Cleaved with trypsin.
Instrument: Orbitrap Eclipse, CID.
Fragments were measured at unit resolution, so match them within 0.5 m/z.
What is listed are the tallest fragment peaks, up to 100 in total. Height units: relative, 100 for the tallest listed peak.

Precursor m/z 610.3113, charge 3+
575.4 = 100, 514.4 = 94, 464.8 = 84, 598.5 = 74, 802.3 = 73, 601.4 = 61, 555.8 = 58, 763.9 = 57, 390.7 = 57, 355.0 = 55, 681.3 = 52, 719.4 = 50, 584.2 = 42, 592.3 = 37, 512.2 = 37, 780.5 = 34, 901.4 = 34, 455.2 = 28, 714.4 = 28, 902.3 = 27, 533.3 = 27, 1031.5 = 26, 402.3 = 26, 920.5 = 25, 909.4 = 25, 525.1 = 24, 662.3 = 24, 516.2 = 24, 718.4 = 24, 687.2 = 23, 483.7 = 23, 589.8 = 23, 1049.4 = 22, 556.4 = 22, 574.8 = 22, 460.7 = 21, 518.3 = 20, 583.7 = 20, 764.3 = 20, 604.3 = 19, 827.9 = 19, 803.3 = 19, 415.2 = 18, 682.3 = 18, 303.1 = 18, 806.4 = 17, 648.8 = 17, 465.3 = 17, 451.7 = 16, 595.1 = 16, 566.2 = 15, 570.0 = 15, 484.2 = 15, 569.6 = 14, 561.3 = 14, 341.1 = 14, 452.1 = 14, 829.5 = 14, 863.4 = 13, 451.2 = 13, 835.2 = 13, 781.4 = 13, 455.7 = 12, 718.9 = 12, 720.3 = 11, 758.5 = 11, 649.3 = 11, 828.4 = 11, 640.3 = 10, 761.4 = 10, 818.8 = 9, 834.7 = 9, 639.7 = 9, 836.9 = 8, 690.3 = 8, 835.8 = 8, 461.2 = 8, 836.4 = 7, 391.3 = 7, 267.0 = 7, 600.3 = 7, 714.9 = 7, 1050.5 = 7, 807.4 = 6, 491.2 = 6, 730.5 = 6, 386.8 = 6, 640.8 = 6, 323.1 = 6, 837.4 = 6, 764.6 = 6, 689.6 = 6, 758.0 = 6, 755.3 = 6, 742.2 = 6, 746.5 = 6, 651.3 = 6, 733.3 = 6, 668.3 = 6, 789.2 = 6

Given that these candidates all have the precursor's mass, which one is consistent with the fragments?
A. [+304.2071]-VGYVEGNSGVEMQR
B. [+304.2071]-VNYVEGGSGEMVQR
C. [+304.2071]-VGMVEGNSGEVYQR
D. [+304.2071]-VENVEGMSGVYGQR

[+304.2071]-VNYVEGGSGEMVQR, listed as B. Matched b and y ions per candidate: 8 for A, 17 for B, 4 for C and 4 for D.

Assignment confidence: 99%
Peak annotations:
303.1,y2
402.3,y3
460.7,y9^2
512.2,b7^2
518.3,b2
533.3,y4
555.8,b8^2
574.8,y11^2
584.2,b9^2
648.8,b10^2
662.3,y5
681.3,b3
682.3,b3 iso1
714.4,b11^2
719.4,y6
720.3,y6 iso1
763.9,b12^2
780.5,b4
781.4,b4 iso1
806.4,y7
807.4,y7 iso1
827.9,b13^2
863.4,y8
909.4,b5
920.5,y9
1049.4,y10
1050.5,y10 iso1